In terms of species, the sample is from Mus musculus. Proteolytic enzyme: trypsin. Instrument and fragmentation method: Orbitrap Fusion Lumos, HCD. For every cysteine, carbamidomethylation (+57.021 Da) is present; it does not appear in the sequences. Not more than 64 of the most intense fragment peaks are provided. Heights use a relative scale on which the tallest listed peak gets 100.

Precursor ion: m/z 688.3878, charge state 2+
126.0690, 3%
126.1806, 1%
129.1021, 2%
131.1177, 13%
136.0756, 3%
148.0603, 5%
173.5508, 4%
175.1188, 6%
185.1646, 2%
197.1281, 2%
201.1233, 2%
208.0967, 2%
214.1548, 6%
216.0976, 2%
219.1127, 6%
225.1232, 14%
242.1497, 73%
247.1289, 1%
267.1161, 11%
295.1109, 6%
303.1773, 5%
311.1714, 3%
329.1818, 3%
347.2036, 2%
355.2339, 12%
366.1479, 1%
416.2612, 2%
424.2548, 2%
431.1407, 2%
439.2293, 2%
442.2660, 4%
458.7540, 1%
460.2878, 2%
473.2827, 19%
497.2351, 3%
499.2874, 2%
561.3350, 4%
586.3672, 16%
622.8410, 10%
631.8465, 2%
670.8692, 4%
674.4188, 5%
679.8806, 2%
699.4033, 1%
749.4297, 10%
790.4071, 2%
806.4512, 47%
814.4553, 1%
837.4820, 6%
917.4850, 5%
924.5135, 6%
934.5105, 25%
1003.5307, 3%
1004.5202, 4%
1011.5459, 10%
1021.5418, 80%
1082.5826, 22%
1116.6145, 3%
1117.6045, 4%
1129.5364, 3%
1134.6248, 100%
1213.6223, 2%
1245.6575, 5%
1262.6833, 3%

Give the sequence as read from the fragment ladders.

A neutral mass of 1374.761 Da follows from the precursor at m/z 688.3878 with charge 2+.

y series, C-terminal end first, starting from the mass of water plus a proton (19.018):
y1 175.1188: +156.1010 = R
y2 303.1773: +128.0585 = Q
y3 416.2612: +113.0839 = L/I
y4 473.2827: +57.0215 = G
y5 586.3672: +113.0845 = L/I
y6 749.4297: +163.0625 = Y
y7 806.4512: +57.0215 = G
y8 934.5105: +128.0593 = Q
y9 1021.5418: +87.0313 = S
y10 1134.6248: +113.0830 = L/I
y11 1262.6833: +128.0585 = Q
Between the last y ion and the whole peptide (MH+): 113.09 = L/I

Here is the b series, read from the N-terminus and starting from a proton (1.007):
b2 242.1497: +241.1424 = a gap (could be L/I + Q, in either order)
b3 355.2339: +113.0842 = L/I
b4 442.2660: +87.0321 = S
b? 790.4071: +348.1411 = residues not identified by this step

The matching sequence is IQLSQGYLGLQR, which has a calculated mass of 1374.762 Da. The ladders do not distinguish L from I.

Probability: 99%
What each peak is: y1 at 175.12; y2 at 303.18; y3 at 416.26; y4 at 473.28; y5 at 586.37; y6 at 749.43; y7 at 806.45; y8 at 934.51; y9 at 1021.54; y10 at 1134.62; y11 at 1262.68; y11++ at 631.85; b2 at 242.15; b3 at 355.23; b4 at 442.27; b7 at 790.41; y8-NH3 at 917.49; y9-H2O at 1003.53; y9-NH3 at 1004.52; y10-H2O at 1116.61; y10-NH3 at 1117.60; y11-NH3 at 1245.66; y11-H2O++ at 622.84; b2-NH3 at 225.12; b4-H2O at 424.25; a2 at 214.15; parent-NH3++ at 679.88; int. LS at 201.12; int. SQ at 216.10; int. QLS-H2O at 311.17; int. QLS at 329.18; Y immonium at 136.08
Probable second peptide in the scan: YMASSYLTLTAR [z=2] - b2 at 295.11; y3 at 347.20; b3 at 366.15; y4 at 460.29; y5 at 561.34; y6 at 674.42; y7 at 837.48; y8 at 924.51; y9 at 1011.55; y10 at 1082.58; y11 at 1213.62